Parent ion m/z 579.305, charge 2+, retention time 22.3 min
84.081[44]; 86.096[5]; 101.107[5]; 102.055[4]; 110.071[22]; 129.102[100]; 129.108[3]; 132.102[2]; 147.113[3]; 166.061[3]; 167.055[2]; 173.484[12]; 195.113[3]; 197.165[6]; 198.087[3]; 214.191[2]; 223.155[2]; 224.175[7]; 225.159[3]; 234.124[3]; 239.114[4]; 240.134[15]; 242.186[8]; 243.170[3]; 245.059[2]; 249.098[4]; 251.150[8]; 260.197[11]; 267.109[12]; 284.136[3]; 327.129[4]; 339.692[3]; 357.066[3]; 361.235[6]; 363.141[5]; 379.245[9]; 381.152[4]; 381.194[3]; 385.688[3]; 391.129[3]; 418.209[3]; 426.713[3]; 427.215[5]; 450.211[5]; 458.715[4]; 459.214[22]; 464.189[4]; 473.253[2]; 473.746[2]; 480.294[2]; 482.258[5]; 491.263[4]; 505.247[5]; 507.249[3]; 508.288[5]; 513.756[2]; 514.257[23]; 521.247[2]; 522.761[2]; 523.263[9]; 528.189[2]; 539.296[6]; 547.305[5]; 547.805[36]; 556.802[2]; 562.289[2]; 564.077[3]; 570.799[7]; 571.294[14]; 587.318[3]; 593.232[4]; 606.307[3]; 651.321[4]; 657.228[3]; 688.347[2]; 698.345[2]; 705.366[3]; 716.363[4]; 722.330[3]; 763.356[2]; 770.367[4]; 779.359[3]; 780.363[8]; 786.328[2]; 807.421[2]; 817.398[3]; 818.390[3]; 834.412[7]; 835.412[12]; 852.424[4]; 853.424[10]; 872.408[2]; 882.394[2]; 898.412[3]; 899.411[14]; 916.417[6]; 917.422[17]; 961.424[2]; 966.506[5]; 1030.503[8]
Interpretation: KLHENM[Oxidation]EKL (prob. 0.98)
Calculated monoisotopic mass: 1156.5910 Da
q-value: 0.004
Species: Homo sapiens
Neutral mass: 1156.595 Da
Assignments:
| m/z | ion |
|---|---|
| 132.102 | y1 |
| 260.197 | y2 |
| 779.359 | y6 |
| 916.417 | y7 |
| 458.715 | y7²⁺ |
| 242.186 | b2 |
| 379.245 | b3 |
| 508.288 | b4 |
| 898.412 | b7 |
| 513.756 | b8²⁺ |
| 243.170 | y2-NH3 |
| 852.424 | y7-CH4SO |
| 426.713 | y7-CH4SO²⁺ |
| 224.175 | b2-H2O |
| 225.159 | b2-NH3 |
| 361.235 | b3-H2O |
| 491.263 | b4-NH3 |
| 705.366 | b6-CH4SO |
| 834.412 | b7-CH4SO |
| 505.247 | b8-NH3²⁺ |
| 101.107 | a1 |
| 214.191 | a2 |
| 480.294 | a4 |
| 547.305 | precursor-CH4SO²⁺ |
| 84.081 | imm. K-NH3 |
| 86.096 | imm. L/I |
| 102.055 | imm. E |
| 110.071 | imm. H |

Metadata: The sample derives from Homo sapiens. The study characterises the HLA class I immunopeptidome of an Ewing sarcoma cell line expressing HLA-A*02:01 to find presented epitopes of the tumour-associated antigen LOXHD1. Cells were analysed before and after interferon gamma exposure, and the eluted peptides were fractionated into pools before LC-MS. Conditions of this sample: run type: fraction series; strain: SK-N-MC expressing HLA-A*02:01; material: cells; health: Ewing sarcoma; treatment: interferon gamma; dose: 100 IU/mL; time: 24 h; extract: HLA class I peptides (bb7.2 immunoprecipitation); fraction: 4. Proteolytic digestion was not part of the sample preparation. Tandem mass spectra were obtained on Orbitrap Fusion by means of HCD fragmentation.